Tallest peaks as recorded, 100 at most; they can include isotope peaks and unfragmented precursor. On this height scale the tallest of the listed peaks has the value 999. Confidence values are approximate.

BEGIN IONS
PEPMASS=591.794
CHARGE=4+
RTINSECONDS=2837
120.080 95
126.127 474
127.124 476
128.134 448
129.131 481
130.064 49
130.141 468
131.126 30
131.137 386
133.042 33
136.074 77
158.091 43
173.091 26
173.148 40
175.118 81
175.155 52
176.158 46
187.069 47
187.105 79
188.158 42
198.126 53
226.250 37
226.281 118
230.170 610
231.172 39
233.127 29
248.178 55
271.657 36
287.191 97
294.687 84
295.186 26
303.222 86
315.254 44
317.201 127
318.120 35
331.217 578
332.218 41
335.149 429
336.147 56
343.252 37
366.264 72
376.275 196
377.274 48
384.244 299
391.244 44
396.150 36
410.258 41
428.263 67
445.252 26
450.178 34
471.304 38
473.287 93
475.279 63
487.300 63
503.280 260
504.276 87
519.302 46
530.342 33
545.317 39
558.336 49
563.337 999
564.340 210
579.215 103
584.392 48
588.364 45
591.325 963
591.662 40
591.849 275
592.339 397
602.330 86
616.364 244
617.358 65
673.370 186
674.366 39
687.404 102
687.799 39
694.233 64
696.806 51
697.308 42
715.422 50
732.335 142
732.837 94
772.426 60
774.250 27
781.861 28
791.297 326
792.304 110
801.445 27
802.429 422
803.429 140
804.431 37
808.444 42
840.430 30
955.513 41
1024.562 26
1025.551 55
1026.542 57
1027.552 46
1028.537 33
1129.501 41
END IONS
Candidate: [+229.1629]-SWLADVAEK[+229.1629]DPDEDC[+57.0215]R - 0.99
PTMs: a TMT 6/10/11-plex tag on the N-terminus, a TMT 6/10/11-plex tag on K9 and carbamidomethylation on C15; Calculated monoisotopic mass: 2363.1469 Da; Share of listed intensity explained: 50%; Bond coverage: 13 of 15; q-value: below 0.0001; Protein: Telomere length regulation protein TEL2 homolog (TELO2, Q9Y4R8); Taxon: Homo sapiens
Peak assignments: 126.127 tag reporter, 127.124 tag reporter, 128.134 tag reporter, 129.131 tag reporter, 130.141 tag reporter, 131.137 tag reporter, 133.042 imm. C(cam), 158.091 y1-17, 175.118 y1, 230.170 intact tag, 231.172 intact tag M+1, 317.201 b1, 318.120 y2-17, 335.149 y2, 396.150 y6(2+), 450.178 y3, 475.279 a2, 503.280 b2, 579.215 y4, 588.364 a3, 602.330 internal EK[+229.1629]D, 616.364 b3, 673.370 internal AEK[+229.1629]D, 687.404 b4, 687.799 y9-18(2+), 694.233 y5, 696.806 y9(2+), 697.308 y9(2+) M+1, 732.335 y10(2+), 732.837 y10(2+) M+1, 781.861 y11(2+), 791.297 y6, 792.304 y6 M+1, 802.429 b5, 803.429 b5 M+1, 804.431 b5 M+2

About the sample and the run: organism=Homo sapiens. Sample details: strain: SaOS-2; material: osteosarcoma cells; tmt mix: MST4 overexpression and empty vector control, three replicates each. Proteins were cut into peptides with trypsin. Fragmentation: HCD; instrument: Orbitrap Fusion.